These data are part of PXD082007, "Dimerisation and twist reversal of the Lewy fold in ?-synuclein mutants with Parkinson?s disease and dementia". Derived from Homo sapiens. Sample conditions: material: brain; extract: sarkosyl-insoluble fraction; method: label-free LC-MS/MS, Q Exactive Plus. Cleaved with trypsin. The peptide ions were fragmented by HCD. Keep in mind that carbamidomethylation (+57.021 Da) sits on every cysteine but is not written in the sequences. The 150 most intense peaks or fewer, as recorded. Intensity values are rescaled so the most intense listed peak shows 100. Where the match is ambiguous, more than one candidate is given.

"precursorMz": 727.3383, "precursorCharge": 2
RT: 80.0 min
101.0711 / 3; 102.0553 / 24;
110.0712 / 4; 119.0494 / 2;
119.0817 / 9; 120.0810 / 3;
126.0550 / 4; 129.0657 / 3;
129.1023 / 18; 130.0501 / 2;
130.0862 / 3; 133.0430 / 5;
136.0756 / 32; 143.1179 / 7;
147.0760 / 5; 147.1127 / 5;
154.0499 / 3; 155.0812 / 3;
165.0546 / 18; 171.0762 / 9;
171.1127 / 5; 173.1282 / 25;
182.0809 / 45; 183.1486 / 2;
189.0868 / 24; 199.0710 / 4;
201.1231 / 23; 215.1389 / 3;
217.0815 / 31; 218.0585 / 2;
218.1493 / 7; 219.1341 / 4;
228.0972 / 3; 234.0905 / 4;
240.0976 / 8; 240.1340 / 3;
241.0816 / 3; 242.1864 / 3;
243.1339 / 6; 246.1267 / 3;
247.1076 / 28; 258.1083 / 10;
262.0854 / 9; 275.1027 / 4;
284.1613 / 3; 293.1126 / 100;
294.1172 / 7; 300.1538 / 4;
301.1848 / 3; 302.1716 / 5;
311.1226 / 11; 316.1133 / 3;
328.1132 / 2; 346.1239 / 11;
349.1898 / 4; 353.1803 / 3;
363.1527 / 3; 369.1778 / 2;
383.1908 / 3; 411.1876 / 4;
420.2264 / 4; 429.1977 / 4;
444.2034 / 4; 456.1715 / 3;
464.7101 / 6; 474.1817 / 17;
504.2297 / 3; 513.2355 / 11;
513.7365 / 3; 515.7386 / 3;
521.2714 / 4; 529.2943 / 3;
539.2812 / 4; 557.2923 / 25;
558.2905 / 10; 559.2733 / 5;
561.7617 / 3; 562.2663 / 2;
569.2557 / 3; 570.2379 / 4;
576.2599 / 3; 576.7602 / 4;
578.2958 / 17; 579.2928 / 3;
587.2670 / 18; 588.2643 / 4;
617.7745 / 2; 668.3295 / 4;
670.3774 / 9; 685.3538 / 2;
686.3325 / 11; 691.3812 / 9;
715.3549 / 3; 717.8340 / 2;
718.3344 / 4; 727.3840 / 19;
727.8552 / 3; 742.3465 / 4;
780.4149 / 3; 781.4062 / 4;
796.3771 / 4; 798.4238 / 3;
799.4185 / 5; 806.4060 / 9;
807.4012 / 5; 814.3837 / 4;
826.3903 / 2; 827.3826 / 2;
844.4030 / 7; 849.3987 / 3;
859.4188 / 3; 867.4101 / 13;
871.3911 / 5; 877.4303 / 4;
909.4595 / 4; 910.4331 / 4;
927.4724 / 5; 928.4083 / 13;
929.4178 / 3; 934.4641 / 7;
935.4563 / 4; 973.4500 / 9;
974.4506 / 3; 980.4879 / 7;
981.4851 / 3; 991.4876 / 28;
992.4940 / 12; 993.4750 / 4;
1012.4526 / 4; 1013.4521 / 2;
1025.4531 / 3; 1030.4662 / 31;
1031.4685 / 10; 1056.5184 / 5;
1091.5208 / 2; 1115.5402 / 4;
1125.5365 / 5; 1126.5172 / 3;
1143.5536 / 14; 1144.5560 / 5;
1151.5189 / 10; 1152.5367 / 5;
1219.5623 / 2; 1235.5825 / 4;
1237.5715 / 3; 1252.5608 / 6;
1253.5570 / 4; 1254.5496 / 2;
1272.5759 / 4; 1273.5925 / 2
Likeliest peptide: SEEQLKEEGIEY
Confidence in the match: very strong, 99%
Mods: none; Formula: C62H96N14O26; Monoisotopic mass: 1452.6620 Da; Precursor mass error: +0.0 ppm; Matched intensity: 47%; Protein match: Dihydrolipoyl dehydrogenase, mitochondrial (DLD, P09622); Protein's organism: Homo sapiens; Observed mass: 1452.662 Da; Order taken from the database: S1-E2
Peak identities: Q immonium 101.07, E immonium 102.06, Y immonium 136.08, int. GI-CO 143.12, int. GI 171.11, y(1) 182.08, a(2) 189.09, b(2)-H2O 199.07, int. IE-CO 215.14, b(2) 217.08, int. EQ-H2O 240.10, int. LK 242.19, int. IE 243.13, int. EQ 258.11, y(2)-H2O 293.11, y(2)-H2O M+1 294.12, int. EGI 300.15, y(2) 311.12, int. EEG 316.11, b(3)-H2O 328.11, b(3) 346.12, int. EEGI 429.20, b(4)-H2O 456.17, b(4) 474.18, b(9)(2+) 515.74, a(5) 559.27, b(5)-H2O 569.26, b(5)-NH3 570.24, b(5) 587.27, b(6) 715.35, prec-H2O(2+) 718.33, b(7)-H2O 826.39, b(7)-NH3 827.38, b(7) 844.40, y(7)-H2O 849.40, y(7) 867.41, b(8) 973.45, b(8) M+1 974.45, y(8) 980.49, y(8) M+1 981.49, b(9)-H2O 1012.45, b(9)-H2O M+1 1013.45, b(9) 1030.47, b(9) M+1 1031.47, y(9)-NH3 1091.52, b(10)-H2O 1125.54, b(10)-NH3 1126.52, b(10) 1143.55, b(10) M+1 1144.56